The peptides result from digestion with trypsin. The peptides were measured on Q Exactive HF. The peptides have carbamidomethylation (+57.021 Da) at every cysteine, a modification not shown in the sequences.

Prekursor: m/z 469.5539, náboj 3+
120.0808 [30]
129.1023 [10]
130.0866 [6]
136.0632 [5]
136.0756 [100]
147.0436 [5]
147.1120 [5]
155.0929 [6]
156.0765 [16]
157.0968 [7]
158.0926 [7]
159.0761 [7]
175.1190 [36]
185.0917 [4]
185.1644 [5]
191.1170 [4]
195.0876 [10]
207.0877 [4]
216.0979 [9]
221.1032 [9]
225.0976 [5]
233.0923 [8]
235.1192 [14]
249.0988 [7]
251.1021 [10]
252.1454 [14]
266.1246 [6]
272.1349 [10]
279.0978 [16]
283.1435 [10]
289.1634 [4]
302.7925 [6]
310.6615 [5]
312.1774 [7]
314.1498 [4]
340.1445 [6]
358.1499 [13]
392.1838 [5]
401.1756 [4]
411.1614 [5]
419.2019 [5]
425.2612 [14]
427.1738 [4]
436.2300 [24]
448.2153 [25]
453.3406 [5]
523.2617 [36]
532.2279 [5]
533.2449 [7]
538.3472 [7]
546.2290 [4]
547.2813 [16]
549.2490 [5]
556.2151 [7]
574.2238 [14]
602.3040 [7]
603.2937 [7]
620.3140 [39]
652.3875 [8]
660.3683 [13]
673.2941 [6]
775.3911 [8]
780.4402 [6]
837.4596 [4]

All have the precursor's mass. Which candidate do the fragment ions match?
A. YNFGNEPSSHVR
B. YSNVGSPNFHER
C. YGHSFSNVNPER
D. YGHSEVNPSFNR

D, sequence YGHSEVNPSFNR. The b and y ion matches total 1 for A, 2 for B, 3 for C and 9 for D.

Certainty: near certain, 99%
Peak annotations:
  120.0808 imm(F)
  136.0756 imm(Y)
  157.0968 PS-CO internal
  158.0926 y(1)-NH3
  175.1190 y(1)
  185.0917 PS internal
  195.0876 GH internal
  207.0877 HS-H2O internal
  225.0976 HS internal
  272.1349 y(2)-NH3
  289.1634 y(2)
  310.6615 y(5)²⁺
  358.1499 b(3)
  411.1614 GHSE internal
  419.2019 y(3)-NH3
  427.1738 b(4)-H2O
  436.2300 y(3)
  523.2617 y(4)
  546.2290 a(5)
  556.2151 b(5)-H2O
  574.2238 b(5)
  602.3040 y(5)-H2O
  603.2937 y(5)-NH3
  620.3140 y(5)
  673.2941 b(6)
Another precursor seems to contribute: YDLVGSER/2 at m/z 469.73, with b(2) 279.0978, b(3) 392.1838, y(4) 448.2153, y(5) 547.2813, y(6) 660.3683, y(7) 775.3911